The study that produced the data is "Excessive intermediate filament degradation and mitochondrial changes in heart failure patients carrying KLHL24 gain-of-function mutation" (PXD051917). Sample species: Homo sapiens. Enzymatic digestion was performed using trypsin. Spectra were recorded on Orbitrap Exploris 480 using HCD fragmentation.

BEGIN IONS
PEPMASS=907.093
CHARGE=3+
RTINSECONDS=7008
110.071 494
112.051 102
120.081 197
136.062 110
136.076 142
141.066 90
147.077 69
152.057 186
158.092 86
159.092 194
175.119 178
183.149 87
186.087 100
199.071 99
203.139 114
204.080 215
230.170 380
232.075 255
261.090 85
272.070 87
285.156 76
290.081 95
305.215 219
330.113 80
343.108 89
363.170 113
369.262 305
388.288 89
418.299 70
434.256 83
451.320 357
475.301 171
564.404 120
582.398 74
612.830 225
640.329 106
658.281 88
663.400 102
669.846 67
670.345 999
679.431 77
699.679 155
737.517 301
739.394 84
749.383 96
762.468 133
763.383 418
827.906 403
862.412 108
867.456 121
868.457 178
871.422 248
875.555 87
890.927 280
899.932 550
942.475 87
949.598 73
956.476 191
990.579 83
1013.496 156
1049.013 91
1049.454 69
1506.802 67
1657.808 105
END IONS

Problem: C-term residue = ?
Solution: Leucine or isoleucine (L/I).

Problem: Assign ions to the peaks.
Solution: int NA-CO at 158.092 | W immonium at 159.092 | int NA at 186.087 | y2 at 203.139 | int C[+57.0215]A-CO at 204.080 | int C[+57.0215]A at 232.075 | int ME at 261.090 | int EC[+57.0215]-H2O at 272.070 | int GLN at 285.156 | int EC[+57.0215] at 290.081 | whole tag at 305.215 | y3 at 363.170 | b1(2+) at 369.262 | b3(2+) at 475.301 | b5(2+) at 612.830 | b6(2+) at 670.345 | b1 at 737.517 | b7(2+) at 763.383 | b8(2+) at 827.906 | b9-H2O(2+) at 862.412 | b9(2+) at 871.422 | b10-H2O(2+) at 890.927 | b10(2+) at 899.932 | b3 at 949.598 | b11(2+) at 956.476 | b12(2+) at 1013.496 | b13(2+) at 1049.013

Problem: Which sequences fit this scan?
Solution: [+304.2071]-K[+304.2071]PDC[+57.0215]DDWESGLNAMEC[+57.0215]AL
Estimated confidence: confident, 99%

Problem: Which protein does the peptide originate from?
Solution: Ferritin heavy chain (FTH1, P02794), residues 88 to 105.

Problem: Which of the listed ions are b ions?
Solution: b1, b3, b5, b6, b7, b8, b9, b10, b11, b12 and b13.